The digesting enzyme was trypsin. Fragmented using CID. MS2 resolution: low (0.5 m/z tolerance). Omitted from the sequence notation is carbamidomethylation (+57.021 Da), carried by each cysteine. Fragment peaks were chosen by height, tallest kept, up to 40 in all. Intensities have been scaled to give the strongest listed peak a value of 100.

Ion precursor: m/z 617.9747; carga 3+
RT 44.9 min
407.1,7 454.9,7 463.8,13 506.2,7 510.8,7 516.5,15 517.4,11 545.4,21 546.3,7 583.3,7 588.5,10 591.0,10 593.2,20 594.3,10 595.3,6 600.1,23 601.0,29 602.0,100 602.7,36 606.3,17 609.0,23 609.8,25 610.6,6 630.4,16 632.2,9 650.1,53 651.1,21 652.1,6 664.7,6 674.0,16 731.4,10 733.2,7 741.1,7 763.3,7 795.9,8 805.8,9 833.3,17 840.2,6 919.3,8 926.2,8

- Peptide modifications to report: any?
  Negative.

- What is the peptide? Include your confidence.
  1) KEDVAQAALYLGSDESR: secure

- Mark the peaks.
  y8^2 or b9^2 = 463.8, y4 = 506.2, b10^2 = 545.4, y5 = 593.2, y5+i = 594.3, b11^2 = 602.0, b12^2 = 630.4, y6-H2O = 632.2, y6 = 650.1, y6+i = 651.1, b13^2 = 674.0, b14^2 or y14-H2O^2 = 731.4, y7 = 763.3, b15^2 = 795.9

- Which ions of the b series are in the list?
  b10, b11, b12, b13 and b15.

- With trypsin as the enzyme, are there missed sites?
  1: after K1.

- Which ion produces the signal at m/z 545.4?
  At m/z 545.4 the ion is b10^2, which denotes the first 10 residues (KEDVAQAALY), charge 2+.

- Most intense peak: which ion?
  m/z 602.0 is due to b11^2, that is, the first 11 residues (KEDVAQAALYL), charge 2+.